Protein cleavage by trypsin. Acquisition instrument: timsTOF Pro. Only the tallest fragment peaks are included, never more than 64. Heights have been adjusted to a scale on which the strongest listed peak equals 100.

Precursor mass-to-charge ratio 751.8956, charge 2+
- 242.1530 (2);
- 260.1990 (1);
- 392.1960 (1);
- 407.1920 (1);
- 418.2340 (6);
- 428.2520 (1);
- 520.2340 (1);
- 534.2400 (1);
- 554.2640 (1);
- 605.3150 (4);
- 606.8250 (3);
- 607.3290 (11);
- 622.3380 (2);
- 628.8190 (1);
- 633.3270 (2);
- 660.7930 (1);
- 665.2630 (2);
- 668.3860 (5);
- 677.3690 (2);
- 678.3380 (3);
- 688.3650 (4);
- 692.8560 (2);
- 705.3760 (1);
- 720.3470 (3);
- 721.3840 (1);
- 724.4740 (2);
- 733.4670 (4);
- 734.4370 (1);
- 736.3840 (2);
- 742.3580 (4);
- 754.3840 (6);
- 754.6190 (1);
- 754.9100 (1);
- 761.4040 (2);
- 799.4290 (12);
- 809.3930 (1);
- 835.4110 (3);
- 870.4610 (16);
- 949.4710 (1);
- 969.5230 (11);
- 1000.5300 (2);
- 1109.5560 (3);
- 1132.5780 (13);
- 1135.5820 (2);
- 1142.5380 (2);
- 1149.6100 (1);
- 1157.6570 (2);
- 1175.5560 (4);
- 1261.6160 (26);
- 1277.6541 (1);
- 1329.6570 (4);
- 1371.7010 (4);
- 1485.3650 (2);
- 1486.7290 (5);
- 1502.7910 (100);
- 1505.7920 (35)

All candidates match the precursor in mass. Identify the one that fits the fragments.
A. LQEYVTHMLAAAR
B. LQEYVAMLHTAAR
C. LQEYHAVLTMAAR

B - LQEYVAMLHTAAR. The b and y ion matches total 6 for A, 10 for B and 5 for C.

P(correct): 0.99
What each peak is: [(418.2340, "y4+"), (668.3860, "y6+"), (799.4290, "y7+"), (870.4610, "y8+"), (969.5230, "y9+"), (1132.5780, "y10+"), (1261.6160, "y11+"), (242.1530, "b2+"), (633.3270, "b5+"), (835.4110, "b7+"), (1371.7010, "y12-H2O+")]